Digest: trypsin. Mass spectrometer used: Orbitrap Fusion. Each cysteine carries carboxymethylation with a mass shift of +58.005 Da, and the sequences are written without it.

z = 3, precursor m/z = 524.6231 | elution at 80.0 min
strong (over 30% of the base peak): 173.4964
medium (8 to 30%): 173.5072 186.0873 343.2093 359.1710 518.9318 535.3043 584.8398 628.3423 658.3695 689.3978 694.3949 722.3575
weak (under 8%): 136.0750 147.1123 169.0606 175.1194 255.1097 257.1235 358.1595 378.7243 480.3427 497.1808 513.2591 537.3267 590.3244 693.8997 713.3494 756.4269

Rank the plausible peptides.
1. ANAFVAELKGLDPAR (0.99)

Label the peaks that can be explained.
175.1194 y1+ +R
343.2093 y3+ +PA
628.3423 y6+ +GLD
378.7243 y7++ +K
535.3043 y10++ +AEL
584.8398 y11++ +V
658.3695 y12++ +F
693.8997 y13++ +A
186.0873 b2+ +AN
257.1235 b3+ +A
169.0606 b2-NH3+

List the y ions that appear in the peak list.
y1, y3, y6, y7, y10, y11, y12 and y13.

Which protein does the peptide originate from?
Malate dehydrogenase, mitochondrial (MDH2, P00346), residues 177 to 191; the same sequence is also encoded elsewhere (other genes: 10).

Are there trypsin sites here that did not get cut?
1; cleavage was missed after K9.